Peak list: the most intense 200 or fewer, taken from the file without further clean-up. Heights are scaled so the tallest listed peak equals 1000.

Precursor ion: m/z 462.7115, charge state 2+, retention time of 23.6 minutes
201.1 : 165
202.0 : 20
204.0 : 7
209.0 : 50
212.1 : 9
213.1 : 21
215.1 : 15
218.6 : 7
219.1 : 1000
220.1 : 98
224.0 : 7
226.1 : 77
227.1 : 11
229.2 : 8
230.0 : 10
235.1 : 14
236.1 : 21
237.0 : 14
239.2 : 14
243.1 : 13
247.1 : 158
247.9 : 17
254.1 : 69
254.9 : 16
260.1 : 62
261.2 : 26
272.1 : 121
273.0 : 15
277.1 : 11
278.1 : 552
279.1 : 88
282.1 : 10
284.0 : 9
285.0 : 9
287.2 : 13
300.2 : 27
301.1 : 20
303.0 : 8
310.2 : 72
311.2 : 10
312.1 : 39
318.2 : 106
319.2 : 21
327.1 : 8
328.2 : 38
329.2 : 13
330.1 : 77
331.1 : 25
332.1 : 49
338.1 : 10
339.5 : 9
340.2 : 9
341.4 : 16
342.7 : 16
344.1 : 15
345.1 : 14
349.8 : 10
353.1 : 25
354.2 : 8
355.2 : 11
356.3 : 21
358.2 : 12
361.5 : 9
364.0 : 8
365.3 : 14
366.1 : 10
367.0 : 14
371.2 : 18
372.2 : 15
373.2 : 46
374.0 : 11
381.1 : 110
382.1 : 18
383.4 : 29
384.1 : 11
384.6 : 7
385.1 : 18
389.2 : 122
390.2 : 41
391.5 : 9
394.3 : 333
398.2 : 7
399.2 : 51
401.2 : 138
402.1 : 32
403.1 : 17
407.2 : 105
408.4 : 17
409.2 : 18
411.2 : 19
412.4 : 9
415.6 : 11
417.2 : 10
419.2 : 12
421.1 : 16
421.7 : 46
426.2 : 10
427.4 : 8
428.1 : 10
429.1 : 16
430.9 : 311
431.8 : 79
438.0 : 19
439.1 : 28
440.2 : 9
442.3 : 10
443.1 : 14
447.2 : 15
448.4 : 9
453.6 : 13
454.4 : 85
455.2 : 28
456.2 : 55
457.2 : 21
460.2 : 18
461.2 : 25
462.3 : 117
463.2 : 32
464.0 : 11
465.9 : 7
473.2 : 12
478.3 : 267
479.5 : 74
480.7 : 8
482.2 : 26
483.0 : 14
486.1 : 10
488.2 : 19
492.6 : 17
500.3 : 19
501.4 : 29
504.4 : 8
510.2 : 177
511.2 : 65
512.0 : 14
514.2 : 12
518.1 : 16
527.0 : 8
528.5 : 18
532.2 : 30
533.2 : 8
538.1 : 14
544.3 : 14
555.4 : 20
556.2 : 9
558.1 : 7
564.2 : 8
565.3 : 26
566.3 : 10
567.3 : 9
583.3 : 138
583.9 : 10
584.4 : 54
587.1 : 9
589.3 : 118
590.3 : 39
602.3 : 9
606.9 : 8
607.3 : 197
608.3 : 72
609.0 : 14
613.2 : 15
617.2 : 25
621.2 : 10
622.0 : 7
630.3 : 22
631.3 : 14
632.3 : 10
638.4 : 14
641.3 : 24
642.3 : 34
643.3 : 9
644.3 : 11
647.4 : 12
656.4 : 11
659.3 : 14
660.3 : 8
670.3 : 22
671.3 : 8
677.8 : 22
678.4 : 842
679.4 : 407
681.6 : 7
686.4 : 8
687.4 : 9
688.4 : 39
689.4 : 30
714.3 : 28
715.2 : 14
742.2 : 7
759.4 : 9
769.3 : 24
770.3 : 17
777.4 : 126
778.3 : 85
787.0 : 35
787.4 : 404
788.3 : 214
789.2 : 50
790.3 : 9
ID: M[Oxidation]VAEAEMK, probability 0.99
Formula: C37H65N9O14S2 | Precursor error: -0.9 ppm | Backbone bonds with an ion: 7 of 7 | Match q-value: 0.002 | Protein match: Magnesium protoporphyrin IX methyltransferase, chloroplastic (CHLM, Q9SW18) | Location: 178-185 | Species: Arabidopsis thaliana | Neutral mass: 923.408 Da | Order not shown by the fragments: none
Ion assignments: {"219.1": "a2", "247.1": "b2", "260.1": "y2-H2O", "278.1": "y2", "300.2": "b3-H2O", "318.2": "b3", "389.2": "y3-H2O or y7(2+)", "407.2": "y3", "478.3": "y4", "479.5": "y4 isotope", "589.3": "y5-H2O", "607.3": "y5", "608.3": "y5 isotope", "678.4": "y6", "679.4": "y6 isotope", "777.4": "y7", "778.3": "b7"}

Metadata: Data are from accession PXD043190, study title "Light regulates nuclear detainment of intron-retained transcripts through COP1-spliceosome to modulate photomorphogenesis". Sample source (organism): Arabidopsis thaliana. Experimental condition: genotype: DCS6 overexpression (YFP tag); treatment: immunoprecipitation bait DCS6 (YFP tag). Peptides were generated by digestion with trypsin. Fragment spectra were generated by HCD and measured on Orbitrap Fusion. Expect fragment mass errors of up to 0.5 m/z.